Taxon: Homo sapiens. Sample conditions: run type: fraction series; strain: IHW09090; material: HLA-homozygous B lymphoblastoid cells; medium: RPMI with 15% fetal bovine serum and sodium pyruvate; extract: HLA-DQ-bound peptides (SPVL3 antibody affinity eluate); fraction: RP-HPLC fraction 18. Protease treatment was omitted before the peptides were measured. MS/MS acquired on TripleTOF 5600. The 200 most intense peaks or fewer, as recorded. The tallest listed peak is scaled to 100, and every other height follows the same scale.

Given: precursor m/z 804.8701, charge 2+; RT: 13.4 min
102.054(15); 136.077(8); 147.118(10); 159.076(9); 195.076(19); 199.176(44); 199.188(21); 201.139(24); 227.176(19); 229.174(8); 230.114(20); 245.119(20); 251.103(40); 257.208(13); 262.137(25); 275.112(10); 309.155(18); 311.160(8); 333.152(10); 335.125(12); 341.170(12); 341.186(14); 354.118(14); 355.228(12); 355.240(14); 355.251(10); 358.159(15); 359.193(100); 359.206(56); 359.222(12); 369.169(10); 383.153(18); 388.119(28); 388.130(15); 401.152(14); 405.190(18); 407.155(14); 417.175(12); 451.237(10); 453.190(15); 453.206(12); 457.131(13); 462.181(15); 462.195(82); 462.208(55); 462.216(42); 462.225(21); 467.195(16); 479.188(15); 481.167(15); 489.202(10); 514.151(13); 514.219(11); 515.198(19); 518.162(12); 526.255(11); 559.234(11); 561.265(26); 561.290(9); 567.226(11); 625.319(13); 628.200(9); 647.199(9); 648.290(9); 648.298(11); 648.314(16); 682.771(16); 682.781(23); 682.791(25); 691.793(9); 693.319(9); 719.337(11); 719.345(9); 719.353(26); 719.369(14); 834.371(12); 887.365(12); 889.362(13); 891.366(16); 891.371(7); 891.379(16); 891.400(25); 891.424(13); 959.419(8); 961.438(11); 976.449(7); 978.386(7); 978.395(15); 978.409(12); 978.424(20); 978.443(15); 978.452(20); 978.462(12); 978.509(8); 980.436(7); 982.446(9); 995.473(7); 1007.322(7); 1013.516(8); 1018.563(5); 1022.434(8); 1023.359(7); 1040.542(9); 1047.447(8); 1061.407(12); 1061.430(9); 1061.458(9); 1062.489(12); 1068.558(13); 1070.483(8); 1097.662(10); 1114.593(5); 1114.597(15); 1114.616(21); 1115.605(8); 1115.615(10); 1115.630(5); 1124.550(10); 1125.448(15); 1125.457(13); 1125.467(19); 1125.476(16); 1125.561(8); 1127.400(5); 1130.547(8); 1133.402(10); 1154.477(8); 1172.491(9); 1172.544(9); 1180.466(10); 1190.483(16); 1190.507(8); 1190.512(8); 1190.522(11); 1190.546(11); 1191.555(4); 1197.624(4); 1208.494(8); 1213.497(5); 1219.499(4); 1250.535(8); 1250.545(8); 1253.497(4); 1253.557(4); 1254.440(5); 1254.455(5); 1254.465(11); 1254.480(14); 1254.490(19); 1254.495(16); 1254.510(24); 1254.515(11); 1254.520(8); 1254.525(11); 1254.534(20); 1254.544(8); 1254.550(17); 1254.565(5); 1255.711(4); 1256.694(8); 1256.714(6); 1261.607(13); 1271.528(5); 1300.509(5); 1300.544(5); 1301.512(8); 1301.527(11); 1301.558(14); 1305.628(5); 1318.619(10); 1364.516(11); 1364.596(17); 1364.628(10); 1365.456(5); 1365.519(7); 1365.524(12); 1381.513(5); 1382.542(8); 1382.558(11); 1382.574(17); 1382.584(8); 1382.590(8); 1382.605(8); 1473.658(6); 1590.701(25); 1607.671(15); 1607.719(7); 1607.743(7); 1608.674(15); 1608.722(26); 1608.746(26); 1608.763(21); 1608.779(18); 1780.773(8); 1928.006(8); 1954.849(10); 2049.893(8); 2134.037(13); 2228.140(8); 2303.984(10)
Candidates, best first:
1. LIQEM[Oxidation]SGDASVCPDK, high, 99%
Modifications: oxidation on M5; Molecular formula: C65H109N17O26S2; Precursor mass error: +5.3 ppm; Intensity explained: 18%; Cleavages seen: 12 of 14; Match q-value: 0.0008; Source protein: Semaphorin-4D (SEMA4D, Q92854); Organism: Homo sapiens; Neutral mass: 1607.726 Da; Stretches of unproven order: D14-K15
Fragment annotation: y2 +DK at 262.14; y3 +P at 359.19; y4 +C at 462.21; y5 +V at 561.27; y6 +S at 648.30; y7 +A at 719.34; y8 +D at 834.37; y9 +G at 891.38; y10 +S at 978.42; y11 +M[Oxidation] at 1125.46; y12 +E at 1254.50; y13 +Q at 1382.56; y13^2+ at 691.79; b2 +LI at 227.18; b3 +Q at 355.23; b9 at 961.44; b12 +SVC at 1250.55; y3-H2O at 341.19; y11-CH4SO at 1061.46; y12-CH4SO at 1190.51; y13-NH3 at 1365.52; y13-H2O^2+ at 682.78; p at 1608.72; immonium E at 102.05